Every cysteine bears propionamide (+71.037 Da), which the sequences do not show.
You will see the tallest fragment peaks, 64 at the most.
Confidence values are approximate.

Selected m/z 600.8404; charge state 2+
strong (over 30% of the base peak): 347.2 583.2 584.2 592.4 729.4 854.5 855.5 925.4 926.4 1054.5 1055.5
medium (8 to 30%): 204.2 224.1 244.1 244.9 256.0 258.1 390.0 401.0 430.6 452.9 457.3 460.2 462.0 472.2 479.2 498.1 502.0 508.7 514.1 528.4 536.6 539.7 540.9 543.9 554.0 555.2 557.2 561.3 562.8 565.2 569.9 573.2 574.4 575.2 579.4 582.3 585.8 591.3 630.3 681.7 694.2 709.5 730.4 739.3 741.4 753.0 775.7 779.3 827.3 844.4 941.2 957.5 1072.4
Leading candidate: GWLDRLIAEK, 99%
Modified residues: none | Matched intensity: 44% | Bond coverage: 8 of 9 | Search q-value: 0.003 | Protein: Acetyl-CoA carboxylase 1 (Acaca, Q5SWU9) | Position in protein: 610-619 | Organism: Mus musculus | Order not shown by the fragments: G1-W2
Peak assignments: 244.1 [b2], 258.1 [y2-H2O], 347.2 [y3], 460.2 [y4], 472.2 [b4], 573.2 [y5], 729.4 [y6], 730.4 [y6 iso1], 741.4 [b6], 844.4 [y7], 854.5 [b7], 855.5 [b7 iso1], 925.4 [b8], 926.4 [b8 iso1], 957.5 [y8], 1054.5 [b9], 1055.5 [b9 iso1]

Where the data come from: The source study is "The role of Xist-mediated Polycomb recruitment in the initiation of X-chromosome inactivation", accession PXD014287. The sample material stems from Mus musculus. The sample: strain: male embryonic stem cells, Xist-TetOP; material: differentiating embryonic stem cells; treatment: doxycycline (Xist induction); dose: 1.5 µg/ml; time: day 3 of differentiation; medium: LIF withdrawal differentiation medium (DMEM, 10% FBS); extract: Xist ChIRP pull-down, SDS-PAGE separated. Proteins were digested with trypsin. Instrument of acquisition: LTQ Orbitrap Velos. Fragments were measured at unit resolution, so match them within 0.5 m/z.